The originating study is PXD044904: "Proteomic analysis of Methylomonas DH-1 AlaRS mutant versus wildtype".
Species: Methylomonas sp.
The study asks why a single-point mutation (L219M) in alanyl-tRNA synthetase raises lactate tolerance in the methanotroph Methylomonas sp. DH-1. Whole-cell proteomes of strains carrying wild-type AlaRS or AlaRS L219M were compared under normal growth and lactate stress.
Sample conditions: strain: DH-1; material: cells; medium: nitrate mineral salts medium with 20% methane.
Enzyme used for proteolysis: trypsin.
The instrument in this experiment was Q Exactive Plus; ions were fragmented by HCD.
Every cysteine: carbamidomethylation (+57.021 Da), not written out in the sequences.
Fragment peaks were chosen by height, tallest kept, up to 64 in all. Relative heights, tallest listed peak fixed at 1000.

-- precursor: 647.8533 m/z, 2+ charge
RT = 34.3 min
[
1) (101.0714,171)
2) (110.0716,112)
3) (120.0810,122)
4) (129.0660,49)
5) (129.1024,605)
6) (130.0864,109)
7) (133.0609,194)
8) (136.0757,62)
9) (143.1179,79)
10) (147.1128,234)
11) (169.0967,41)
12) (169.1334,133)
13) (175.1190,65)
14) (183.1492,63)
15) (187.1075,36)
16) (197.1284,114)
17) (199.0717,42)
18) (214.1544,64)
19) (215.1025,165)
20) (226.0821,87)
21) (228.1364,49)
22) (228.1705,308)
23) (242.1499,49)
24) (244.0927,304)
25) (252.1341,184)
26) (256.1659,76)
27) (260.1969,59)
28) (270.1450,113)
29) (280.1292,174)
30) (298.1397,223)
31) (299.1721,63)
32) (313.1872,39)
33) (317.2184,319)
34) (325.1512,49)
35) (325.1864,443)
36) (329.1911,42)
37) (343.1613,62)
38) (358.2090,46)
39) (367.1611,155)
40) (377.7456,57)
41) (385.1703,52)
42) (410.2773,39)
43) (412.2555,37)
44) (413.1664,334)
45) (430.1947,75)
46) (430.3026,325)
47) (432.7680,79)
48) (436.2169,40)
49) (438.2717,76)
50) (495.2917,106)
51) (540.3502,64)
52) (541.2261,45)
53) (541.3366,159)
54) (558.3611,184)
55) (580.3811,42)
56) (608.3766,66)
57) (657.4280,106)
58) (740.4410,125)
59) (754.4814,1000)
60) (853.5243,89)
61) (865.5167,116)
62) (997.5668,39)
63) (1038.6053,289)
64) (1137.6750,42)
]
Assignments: 754.4814 -> y7, 129.1024 -> y1-H2O, 325.1864 -> internal QPV, 413.1664 -> b4, 430.3026 -> y4, 317.2184 -> y3, 244.0927 -> internal DQ, 147.1128 -> y1, 298.1397 -> b3, 558.3611 -> y5, 280.1292 -> b3-H2O, 101.0714 -> imm(Q), 215.1025 -> internal VD, 541.3366 -> y5-NH3, 169.1334 -> internal PV-CO, 865.5167 -> y8-NH3, 197.1284 -> internal PV, 270.1450 -> a3, 130.0864 -> y1-NH3, 495.2917 -> internal PVQIG, 657.4280 -> y6, 438.2717 -> internal PVQI, 430.1947 -> internal SVDQ, 608.3766 -> internal PVQIGL, 214.1544 -> internal QI-CO, 299.1721 -> internal QIG, 343.1613 -> internal VDQ, 260.1969 -> y2, 377.7456 -> y7++, 385.1703 -> a4, 242.1499 -> internal QI, 228.1364 -> internal VQ, 541.2261 -> b5, 199.0717 -> b2, 169.0967 -> internal SV-H2O, 997.5668 -> y9, 412.2555 -> internal QIGL, 187.1075 -> internal SV
Rank 1: (pyro)-QSVDQPVQIGLK
Confidence in the match: confident
PTMs: cyclisation to pyroglutamate on the N-terminus; Formula: C57H95N15O19; Matched intensity: 71%; Backbone bonds with an ion: 10 of 11; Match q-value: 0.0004; Observed mass: 1293.692 Da